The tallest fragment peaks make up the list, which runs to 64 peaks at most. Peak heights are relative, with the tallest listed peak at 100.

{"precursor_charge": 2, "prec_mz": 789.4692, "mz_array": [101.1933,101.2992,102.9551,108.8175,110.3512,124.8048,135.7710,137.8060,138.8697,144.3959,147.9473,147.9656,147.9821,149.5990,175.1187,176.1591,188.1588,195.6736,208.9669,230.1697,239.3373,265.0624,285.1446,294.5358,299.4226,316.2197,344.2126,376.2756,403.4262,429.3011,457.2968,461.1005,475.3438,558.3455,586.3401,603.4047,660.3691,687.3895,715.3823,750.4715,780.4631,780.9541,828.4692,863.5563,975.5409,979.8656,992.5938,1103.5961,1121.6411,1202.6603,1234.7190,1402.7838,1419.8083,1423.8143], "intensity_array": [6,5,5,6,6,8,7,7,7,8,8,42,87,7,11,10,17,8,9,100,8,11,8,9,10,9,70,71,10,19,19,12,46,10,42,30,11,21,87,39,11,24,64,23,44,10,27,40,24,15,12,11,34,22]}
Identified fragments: {"y1 +K[TMT6plex]": 376.2756, "y2 +V": 475.3438, "y3 +Q": 603.4047, "y4 +F": 750.4715, "y5 +L": 863.5563, "y6 +E": 992.5938, "y7 +E": 1121.6411, "y8 +L": 1234.7190, "b1 +[TMT6plex]-N": 344.2126, "b2 +L": 457.2968, "b3 +E": 586.3401, "b4 +E": 715.3823, "b5 +L": 828.4692, "b6 +F": 975.5409, "b7 +Q": 1103.5961, "b8 +V": 1202.6603, "a1": 316.2197, "a2": 429.3011, "a3": 558.3455, "a4": 687.3895, "precursor-H2O 2+": 780.4631, "precursor-NH3 2+": 780.9541, "cleaved tag": 230.1697}
Peptide: [TMT6plex]-NLEELFQVK[TMT6plex], 0.99
Mods: a TMT 6/10/11-plex tag on the N-terminus and a TMT 6/10/11-plex tag on K9; Calculated mass: 1576.9230 Da; Share of listed intensity explained: 67%; Cleavages seen: 8 of 8; Neutral mass: 1576.924 Da; Stretches of unproven order: none

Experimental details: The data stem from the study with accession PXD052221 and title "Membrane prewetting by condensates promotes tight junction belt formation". Biological source: Canis lupus familiaris. enzyme=trypsin. Source instrument: Orbitrap Fusion Lumos.